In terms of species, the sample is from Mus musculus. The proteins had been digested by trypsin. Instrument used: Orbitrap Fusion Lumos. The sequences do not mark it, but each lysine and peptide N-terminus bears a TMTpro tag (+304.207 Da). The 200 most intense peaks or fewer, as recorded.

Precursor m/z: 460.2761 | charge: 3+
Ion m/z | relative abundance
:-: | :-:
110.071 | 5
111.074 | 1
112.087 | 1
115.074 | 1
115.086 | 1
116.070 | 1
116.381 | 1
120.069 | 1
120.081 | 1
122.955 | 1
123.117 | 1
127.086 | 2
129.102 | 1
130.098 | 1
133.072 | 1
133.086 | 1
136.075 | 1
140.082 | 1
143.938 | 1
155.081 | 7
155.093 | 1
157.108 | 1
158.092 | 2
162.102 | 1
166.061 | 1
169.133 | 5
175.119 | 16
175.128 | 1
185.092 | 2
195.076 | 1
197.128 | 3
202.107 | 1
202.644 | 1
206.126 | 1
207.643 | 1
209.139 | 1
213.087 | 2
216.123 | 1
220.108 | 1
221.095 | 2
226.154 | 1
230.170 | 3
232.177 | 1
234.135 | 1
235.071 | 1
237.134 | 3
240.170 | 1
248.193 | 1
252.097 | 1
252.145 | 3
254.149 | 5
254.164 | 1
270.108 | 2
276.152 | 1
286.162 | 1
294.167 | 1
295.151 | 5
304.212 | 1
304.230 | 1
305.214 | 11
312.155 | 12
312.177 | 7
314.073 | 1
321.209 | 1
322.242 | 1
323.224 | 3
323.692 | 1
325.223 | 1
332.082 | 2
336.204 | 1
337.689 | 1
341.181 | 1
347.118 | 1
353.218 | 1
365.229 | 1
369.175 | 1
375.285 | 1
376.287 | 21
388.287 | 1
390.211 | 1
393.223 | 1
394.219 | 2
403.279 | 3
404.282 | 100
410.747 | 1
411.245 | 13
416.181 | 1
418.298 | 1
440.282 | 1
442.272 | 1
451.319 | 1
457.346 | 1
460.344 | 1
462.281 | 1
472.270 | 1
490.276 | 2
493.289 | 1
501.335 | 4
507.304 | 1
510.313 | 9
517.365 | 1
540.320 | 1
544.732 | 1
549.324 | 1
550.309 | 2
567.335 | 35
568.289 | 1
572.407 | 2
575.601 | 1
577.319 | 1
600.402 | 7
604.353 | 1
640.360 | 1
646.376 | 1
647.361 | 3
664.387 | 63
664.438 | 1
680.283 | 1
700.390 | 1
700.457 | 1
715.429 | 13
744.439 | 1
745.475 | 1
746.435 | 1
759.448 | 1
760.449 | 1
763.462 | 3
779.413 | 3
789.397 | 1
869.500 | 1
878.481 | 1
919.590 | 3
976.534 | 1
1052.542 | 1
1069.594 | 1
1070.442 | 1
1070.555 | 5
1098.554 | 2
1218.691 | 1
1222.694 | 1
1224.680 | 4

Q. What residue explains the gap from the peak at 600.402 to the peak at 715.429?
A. Difference 115.027, in line with aspartate (D) (residue mass 115.027).

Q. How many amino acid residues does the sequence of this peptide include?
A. Length: 10 residues.

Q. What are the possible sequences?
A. VPVDPGVVHR
Reliability: confident, 99%
Other candidates: none in contention

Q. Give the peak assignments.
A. 110.071 (immonium H); 111.074 (immonium H+i); 112.087 (immonium R-NH3); 127.086 (internal PG-CO); 155.081 (internal PG); 157.108 (y1-H2O); 158.092 (y1-NH3); 169.133 (internal PV-CO); 175.119 (y1); 185.092 (internal DP-CO); 197.128 (internal PV); 206.126 (y3(2+)); 209.139 (internal VH-CO); 213.087 (internal DP); 237.134 (internal VH); 254.149 (internal PGV); 270.108 (internal DPG); 294.167 (y2-H2O); 295.151 (y2-NH3); 305.214 (cleaved tag); 312.155 (internal PVD); 312.177 (y2); 336.204 (internal VVH); 353.218 (internal PGVV); 369.175 (internal VDPG); 376.287 (a1); 390.211 (y7(2+)); 393.223 (internal GVVH); 394.219 (y3-NH3); 404.282 (b1); 411.245 (y3); 490.276 (internal PGVVH); 493.289 (y4-NH3); 501.335 (b2); 510.313 (y4); 550.309 (y5-NH3); 567.335 (y5); 572.407 (a3); 600.402 (b3); 647.361 (y6-NH3); 664.387 (y6); 715.429 (b4); 779.413 (y7); 869.500 (b6); 878.481 (y8)

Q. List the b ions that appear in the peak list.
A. b1, b2, b3, b4 and b6.